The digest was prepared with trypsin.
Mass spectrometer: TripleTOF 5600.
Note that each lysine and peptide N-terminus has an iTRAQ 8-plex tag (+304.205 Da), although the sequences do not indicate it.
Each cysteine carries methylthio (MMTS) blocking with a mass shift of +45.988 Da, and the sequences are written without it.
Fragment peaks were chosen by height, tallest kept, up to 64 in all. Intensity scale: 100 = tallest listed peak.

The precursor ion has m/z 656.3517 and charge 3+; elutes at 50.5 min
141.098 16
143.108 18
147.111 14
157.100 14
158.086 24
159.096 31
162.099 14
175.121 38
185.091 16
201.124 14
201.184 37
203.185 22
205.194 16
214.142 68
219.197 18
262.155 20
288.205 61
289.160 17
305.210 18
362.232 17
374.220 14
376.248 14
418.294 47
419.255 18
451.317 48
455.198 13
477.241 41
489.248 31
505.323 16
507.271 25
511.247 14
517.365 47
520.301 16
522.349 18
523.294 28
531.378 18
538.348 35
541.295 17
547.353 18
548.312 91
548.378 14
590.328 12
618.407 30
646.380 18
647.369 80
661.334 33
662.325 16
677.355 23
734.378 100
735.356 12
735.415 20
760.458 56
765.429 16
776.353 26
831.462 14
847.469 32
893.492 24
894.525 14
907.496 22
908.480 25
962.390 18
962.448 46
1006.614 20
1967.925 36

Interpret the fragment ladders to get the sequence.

With m/z 656.3517 and charge 3+, the precursor has a neutral mass of 1966.033 Da.

y fragments, read from the C-terminus, starting with one water and one proton (19.018):
y1 175.121: +156.103 = R
y 289.160: +114.039 = maybe N, or G + G
y 477.241: +188.081 = a gap that fits G + M, or S + T (order open)
y 590.328: +113.087 = L/I
y 677.355: +87.027 = S
y 734.378: +57.023 = G
y 847.469: +113.091 = L/I
The last y ion falls 1119.57 short of MH+, which corresponds to a gap, not read here

b ions: N-terminus first, starting mass one proton (1.007):
b1 419.255: +418.248 = N with the terminal +304.21
b3 647.369: +228.114 = a gap that fits D + L/I, or E + V (order open)
b4 760.458: +113.089 = L/I
b5 907.496: +147.038 = M(+15.99)

From b 907.496, y 847.469 and the neutral mass: 213.08 = a gap, not read here

Reading, N- to C-terminus: N[gap 228.114]LM(ox)[gap 213.08]LGSL[gap 188.081][gap 114.039]R (unresolved stretches are given as masses). Read L as L or I.

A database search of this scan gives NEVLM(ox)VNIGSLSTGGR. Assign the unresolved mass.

EV accounts for the 228.114 gap (calc. 228.111).
VN accounts for the 213.08 gap (calc. 213.111).
ST accounts for the 188.081 gap (calc. 188.080).
GG accounts for the 114.039 gap (calc. 114.043).
The whole peptide comes to 1966.046 Da, against 1966.033 measured.

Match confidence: strong, 90%
Fragment annotation:
ion	m/z
y8	734.378
b3	647.369
b4	760.458
y5	477.241
y1	175.121
y9	847.469
y7	677.355
b5	907.496
b1	419.255
y3	289.160
a2	520.301
y6	590.328